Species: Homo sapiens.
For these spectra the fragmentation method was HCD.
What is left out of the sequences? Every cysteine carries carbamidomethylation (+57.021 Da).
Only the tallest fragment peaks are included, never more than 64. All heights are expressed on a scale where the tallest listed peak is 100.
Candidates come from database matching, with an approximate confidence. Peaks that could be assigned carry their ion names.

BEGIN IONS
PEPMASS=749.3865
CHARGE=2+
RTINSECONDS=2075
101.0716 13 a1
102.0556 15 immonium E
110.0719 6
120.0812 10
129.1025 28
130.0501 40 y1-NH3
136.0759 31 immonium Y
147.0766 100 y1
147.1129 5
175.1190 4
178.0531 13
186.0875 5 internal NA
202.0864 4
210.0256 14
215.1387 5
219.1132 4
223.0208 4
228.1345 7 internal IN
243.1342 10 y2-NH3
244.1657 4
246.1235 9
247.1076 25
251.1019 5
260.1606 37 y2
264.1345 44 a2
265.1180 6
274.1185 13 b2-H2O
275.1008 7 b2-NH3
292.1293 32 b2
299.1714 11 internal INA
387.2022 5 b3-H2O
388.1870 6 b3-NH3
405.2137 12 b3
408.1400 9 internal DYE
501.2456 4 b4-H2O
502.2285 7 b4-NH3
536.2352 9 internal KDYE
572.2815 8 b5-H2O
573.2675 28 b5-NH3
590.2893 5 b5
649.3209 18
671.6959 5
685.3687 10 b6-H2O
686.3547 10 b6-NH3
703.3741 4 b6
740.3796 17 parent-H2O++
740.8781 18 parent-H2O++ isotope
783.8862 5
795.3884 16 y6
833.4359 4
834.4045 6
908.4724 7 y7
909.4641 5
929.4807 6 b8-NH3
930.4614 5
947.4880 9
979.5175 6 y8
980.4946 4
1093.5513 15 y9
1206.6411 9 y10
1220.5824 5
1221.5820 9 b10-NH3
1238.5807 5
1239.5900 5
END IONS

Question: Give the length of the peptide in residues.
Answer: It contains 12 residues.

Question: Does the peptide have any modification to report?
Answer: Nope.

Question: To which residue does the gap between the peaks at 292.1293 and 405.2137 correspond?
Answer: The peaks are 113.0844 apart, matching leucine or isoleucine (L/I) with residue mass 113.0841.

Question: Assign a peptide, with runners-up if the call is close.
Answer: QYINAIKDYELQ
Confidence: very high

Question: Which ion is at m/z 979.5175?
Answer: The peak at m/z 979.5175 is the ion y8, which here means the last 8 residues (AIKDYELQ), charge 1+.

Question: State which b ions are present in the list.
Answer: b2, b3, b5 and b6.

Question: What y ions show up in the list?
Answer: y1, y2, y6, y7, y8, y9 and y10.

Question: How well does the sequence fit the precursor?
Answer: With a calculated m/z of 749.3828, the error comes to +4.9 ppm.